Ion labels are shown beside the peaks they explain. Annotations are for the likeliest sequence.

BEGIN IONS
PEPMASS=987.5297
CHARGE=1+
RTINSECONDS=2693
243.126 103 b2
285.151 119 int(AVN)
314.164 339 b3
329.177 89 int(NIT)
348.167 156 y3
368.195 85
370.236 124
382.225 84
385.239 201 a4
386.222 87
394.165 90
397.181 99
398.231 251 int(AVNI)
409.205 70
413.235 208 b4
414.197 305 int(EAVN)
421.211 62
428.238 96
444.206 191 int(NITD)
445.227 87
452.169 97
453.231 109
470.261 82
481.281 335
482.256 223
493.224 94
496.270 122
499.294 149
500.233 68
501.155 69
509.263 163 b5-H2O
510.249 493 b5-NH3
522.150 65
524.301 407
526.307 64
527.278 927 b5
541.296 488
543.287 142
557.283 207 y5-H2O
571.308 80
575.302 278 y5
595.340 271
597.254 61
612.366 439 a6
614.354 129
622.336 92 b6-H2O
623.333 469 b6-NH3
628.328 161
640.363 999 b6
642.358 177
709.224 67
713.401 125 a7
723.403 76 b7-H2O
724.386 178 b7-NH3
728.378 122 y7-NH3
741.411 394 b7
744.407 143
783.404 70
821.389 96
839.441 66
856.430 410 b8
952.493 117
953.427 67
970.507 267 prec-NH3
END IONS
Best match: LEAVNITDL
Assignment confidence: secure
Modifications: none
Chemical formula: C43H74N10O16
Theoretical neutral mass: 986.5284 Da
Precursor mass error: -6.1 ppm
Matched intensity: 61%
Bond coverage: 7 of 8
Protein's organism: Homo sapiens
Observed mass: 986.522 Da
Residues the ladder does not order: L1-E2

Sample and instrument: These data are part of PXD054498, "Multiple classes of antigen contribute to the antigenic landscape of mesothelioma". Species: Homo sapiens. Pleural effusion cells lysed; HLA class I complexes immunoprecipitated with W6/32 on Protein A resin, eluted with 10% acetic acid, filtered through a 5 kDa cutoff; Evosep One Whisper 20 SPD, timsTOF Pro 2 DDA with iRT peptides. Sample details: material: pleural effusion cells; clinical group: epithelioid malignant pleural mesothelioma; extract: HLA class I peptides (W6/32 immunoprecipitation). These are peptides measured without any protease digest. Measured on Bruker Daltonics timsTOF series.